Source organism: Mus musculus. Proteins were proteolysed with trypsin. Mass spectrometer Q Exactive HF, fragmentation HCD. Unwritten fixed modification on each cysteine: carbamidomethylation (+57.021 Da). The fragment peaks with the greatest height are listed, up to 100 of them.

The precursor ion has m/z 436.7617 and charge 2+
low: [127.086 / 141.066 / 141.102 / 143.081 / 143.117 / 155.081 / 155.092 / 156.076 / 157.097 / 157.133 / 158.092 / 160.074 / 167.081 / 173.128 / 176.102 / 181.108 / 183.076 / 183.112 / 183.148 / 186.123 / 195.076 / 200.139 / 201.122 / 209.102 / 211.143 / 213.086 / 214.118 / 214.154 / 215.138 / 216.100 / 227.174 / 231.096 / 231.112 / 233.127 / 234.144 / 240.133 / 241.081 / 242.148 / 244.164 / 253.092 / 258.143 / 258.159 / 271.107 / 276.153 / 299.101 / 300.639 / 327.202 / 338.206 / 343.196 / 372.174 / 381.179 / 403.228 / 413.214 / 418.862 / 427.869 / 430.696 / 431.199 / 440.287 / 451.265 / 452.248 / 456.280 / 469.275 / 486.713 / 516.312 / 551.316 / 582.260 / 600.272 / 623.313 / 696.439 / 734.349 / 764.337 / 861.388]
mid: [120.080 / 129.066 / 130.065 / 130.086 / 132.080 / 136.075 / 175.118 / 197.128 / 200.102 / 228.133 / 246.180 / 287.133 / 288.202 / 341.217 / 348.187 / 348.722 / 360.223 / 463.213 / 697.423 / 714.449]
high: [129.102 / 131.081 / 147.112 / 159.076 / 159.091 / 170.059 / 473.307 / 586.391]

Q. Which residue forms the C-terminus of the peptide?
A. Residue: lysine (K).

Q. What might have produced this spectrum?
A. SAQILNVK
Match probability: 0.99

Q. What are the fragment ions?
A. y1 +K = 147.11 | y2 +V = 246.18 | y3 +N = 360.22 | y4 +L = 473.31 | y5 +I = 586.39 | y6 +Q = 714.45 | b2 +SA = 159.08 | b3 +Q = 287.13 | y1-H2O = 129.10 | y1-NH3 = 130.09 | y3-NH3 = 343.20 | y4-NH3 = 456.28 | y6-NH3 = 697.42 | b2-H2O = 141.07 | a2 = 131.08 | int(LNV) = 327.20 | int(ILN) = 341.22 | int(ILNV) = 440.29 | int(QILN) = 469.28